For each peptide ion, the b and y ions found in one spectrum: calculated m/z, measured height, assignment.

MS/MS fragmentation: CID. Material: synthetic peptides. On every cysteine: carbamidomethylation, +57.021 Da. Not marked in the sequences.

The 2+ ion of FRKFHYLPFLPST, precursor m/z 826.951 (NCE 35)
(304.150,20) = y3
(417.234,5) = y4
(432.272,2) = b3
(496.777,2) = b7(2+)
(537.785,4) = y9(2+)
(545.303,2) = b8(2+)
(579.340,3) = b4
(618.837,12) = b9(2+)
(661.356,48) = y6
(675.366,100) = y11(2+)
(716.399,9) = b5
(723.906,14) = b11(2+)
(753.417,14) = y12(2+)
(767.422,43) = b12(2+)
(774.440,11) = y7
(879.462,12) = b6
(937.503,2) = y8
(992.547,70) = b7
(1074.562,4) = y9
(1089.599,2) = b8
(1221.630,1) = y10
(1236.668,7) = b9
(1349.725,59) = y11

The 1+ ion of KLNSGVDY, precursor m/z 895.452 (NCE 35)
(297.108,2) = y2
(356.229,5) = b3
(443.261,4) = b4
(453.198,2) = y4
(500.283,4) = b5
(540.230,3) = y5
(599.351,41) = b6
(654.273,6) = y6
(714.378,100) = b7
(767.357,8) = y7

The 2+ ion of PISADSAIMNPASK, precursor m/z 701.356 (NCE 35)
(211.144,6) = b2
(234.145,4) = y2
(298.176,8) = b3
(305.182,2) = y3
(369.213,6) = b4
(402.235,28) = y4
(484.240,34) = b5
(516.278,28) = y5
(517.253,6) = y10(2+)
(571.272,9) = b6
(596.287,6) = y12(2+)
(642.309,15) = b7
(647.318,50) = y6
(652.829,3) = y13(2+)
(755.393,19) = b8
(760.402,50) = y7
(831.439,30) = y8
(886.434,14) = b9
(918.471,44) = y9
(1000.477,15) = b10
(1033.498,34) = y10
(1104.535,17) = y11
(1168.567,6) = b12
(1191.567,100) = y12
(1255.599,8) = b13
(1304.651,4) = y13

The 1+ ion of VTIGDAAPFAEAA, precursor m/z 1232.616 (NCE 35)
(486.256,1) = b5
(557.293,1) = b6
(605.293,100) = y6
(628.330,6) = b7
(676.330,19) = y7
(725.383,1) = b8
(747.367,4) = y8
(862.394,1) = y9
(872.451,11) = b9
(919.416,10) = y10
(943.488,19) = b10
(1032.500,12) = y11
(1072.531,38) = b11
(1143.568,42) = b12

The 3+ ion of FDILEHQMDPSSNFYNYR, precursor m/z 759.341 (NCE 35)
(226.616,7) = y3(2+)
(263.103,1) = b2
(338.182,9) = y2
(376.187,3) = b3
(378.190,3) = b6(2+)
(381.682,3) = y5(2+)
(438.704,4) = y6(2+)
(442.219,3) = b7(2+)
(452.225,11) = y3
(482.220,4) = y7(2+)
(489.271,1) = b4
(507.739,9) = b8(2+)
(565.253,42) = b9(2+)
(574.262,100) = y9(2+)
(615.289,41) = y4
(618.313,1) = b5
(631.775,13) = y10(2+)
(657.295,8) = b11(2+)
(697.296,4) = y11(2+)
(700.811,8) = b12(2+)
(829.854,7) = y13(2+)
(831.367,43) = b14(2+)
(876.400,14) = y6
(883.431,4) = b7
(894.376,9) = y14(2+)
(912.898,8) = b15(2+)
(950.918,11) = y15(2+)
(963.432,16) = y7
(969.920,4) = b16(2+)
(1007.460,9) = y16(2+)
(1014.471,13) = b8
(1050.464,4) = y8
(1051.452,9) = b17(2+)
(1064.973,5) = y17(2+)
(1129.498,66) = b9
(1147.517,17) = y9
(1262.544,4) = y10
(1313.583,3) = b11